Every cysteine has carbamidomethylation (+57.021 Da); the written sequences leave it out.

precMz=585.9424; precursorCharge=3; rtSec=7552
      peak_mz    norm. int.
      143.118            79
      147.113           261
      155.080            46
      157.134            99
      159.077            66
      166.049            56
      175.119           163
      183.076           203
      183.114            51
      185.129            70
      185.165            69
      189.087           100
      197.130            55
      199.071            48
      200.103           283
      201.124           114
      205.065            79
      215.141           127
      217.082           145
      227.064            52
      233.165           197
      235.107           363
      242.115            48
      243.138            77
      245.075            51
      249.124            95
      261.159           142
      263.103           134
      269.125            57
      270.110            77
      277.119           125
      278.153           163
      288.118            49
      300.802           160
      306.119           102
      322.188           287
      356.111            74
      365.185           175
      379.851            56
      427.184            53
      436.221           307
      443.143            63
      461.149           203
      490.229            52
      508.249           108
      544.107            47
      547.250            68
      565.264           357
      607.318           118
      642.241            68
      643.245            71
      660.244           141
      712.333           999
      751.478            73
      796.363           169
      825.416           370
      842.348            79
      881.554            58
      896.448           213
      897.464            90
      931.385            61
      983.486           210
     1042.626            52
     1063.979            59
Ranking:
- AQSEEDLSALFEASMK [99%]
Mods: none; Chemical formula: C74H118N18O29S; Bond coverage: 11 of 15; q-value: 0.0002; Organism: Rattus norvegicus; Residues whose order the peaks leave open: A1-Q2, S3-D6
Explained peaks:
- y1, 147.11
- y2, 278.15
- y3, 365.19
- y4, 436.22
- y5, 565.26
- y6, 712.33
- y7, 825.42
- y8, 896.45
- y9, 983.49
- b2, 200.10
- b6, 660.24
- y5-H2O, 547.25
- b2-NH3, 183.08
- b3-H2O, 269.13
- b3-NH3, 270.11
- b6-H2O, 642.24
- b8-H2O, 842.35
- internal-AL-CO, 157.13
- internal-SA, 159.08
- internal-LS-H2O, 183.11
- internal-AL, 185.13
- internal-SE-CO, 189.09
- internal-SE-H2O, 199.07
- internal-LS, 201.12
- internal-SE, 217.08
- internal-ED-H2O, 227.06
- internal-LF-CO, 233.17
- internal-ED, 245.08
- internal-FE-CO, 249.12
- internal-LF, 261.16
- internal-FE, 277.12
- internal-EAS, 288.12
- internal-SEED, 461.15

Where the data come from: Sample source (organism): Rattus norvegicus. Conditions of this sample: strain: Sprague-Dawley; material: liver; treatment: none (standard diet alone); dose: 0 mg/kg body weight; medium: standard diet; time: 12 weeks. Peptides were generated by digestion with trypsin. Precursors were fragmented using HCD; instrument: Q Exactive.